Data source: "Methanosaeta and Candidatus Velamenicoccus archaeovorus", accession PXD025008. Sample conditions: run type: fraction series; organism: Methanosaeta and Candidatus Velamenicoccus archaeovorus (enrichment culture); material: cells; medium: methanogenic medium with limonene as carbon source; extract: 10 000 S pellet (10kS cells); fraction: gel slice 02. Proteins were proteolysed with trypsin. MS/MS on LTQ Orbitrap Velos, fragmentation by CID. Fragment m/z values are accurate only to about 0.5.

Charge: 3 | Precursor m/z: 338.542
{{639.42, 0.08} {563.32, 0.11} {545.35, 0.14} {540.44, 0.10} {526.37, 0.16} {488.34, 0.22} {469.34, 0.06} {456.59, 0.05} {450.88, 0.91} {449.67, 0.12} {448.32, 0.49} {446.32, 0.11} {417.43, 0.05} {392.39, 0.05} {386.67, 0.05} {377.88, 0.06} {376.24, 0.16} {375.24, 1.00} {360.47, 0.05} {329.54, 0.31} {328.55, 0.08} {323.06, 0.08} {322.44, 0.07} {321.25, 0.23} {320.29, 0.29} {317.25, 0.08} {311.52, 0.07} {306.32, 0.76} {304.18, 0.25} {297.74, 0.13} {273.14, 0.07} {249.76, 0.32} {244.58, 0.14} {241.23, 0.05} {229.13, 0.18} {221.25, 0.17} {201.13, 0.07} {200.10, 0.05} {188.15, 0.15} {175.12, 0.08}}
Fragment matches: 175.12 is y1, 304.18 is y2, 375.24 is y3, 188.15 is y3(2+), 488.34 is y4, 244.58 is y4(2+), 545.35 is y5, 273.14 is y5(2+), 323.06 is y6(2+), 386.67 is y7(2+), 450.88 is y8(2+), 469.34 is b4, 526.37 is b5, 639.42 is b6, 320.29 is b6(2+), 376.24 is y3 M+1
Rank 1: IKQVGLAER
Certainty: confident
Molecular formula: C44H80N14O13 | Calculated monoisotopic mass: 1012.6029 Da | Share of listed intensity explained: 50% | Bond coverage: 8 of 8 | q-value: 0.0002 | Precursor neutral mass: 1012.604 Da | Order not shown by the fragments: none